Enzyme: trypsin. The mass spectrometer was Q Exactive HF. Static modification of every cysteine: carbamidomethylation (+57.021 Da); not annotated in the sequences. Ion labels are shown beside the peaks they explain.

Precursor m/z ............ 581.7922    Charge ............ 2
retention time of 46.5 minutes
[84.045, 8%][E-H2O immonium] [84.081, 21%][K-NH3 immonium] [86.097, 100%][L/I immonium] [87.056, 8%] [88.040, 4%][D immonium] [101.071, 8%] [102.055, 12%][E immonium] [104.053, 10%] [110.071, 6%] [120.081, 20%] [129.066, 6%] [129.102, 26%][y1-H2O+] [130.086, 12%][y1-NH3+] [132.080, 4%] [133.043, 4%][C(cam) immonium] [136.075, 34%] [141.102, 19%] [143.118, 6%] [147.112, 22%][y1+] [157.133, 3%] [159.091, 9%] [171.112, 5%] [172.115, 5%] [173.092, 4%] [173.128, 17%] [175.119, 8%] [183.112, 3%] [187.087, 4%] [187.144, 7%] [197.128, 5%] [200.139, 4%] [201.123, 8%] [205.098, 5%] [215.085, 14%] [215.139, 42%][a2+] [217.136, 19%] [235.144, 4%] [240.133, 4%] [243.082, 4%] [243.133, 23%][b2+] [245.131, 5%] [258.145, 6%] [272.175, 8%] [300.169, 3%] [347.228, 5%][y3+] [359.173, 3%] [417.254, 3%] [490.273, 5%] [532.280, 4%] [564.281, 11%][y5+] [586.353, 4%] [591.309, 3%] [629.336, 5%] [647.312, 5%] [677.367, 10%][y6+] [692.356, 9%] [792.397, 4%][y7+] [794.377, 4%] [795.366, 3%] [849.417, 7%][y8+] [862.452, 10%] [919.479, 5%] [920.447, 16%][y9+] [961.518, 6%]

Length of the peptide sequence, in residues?
The peptide has 11 residues.

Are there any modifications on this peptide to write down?
No, there is none to report.

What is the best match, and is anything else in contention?
  LEAGDIGCTVK (prob. 99%)
Probable second peptide in the scan: MLNITTGAQSK, 2+, precursor 582.31. Ions: b2+ at 245.131 | b3+ at 359.173 | y6+ at 591.309 | y7+ at 692.356 | y9+ at 919.479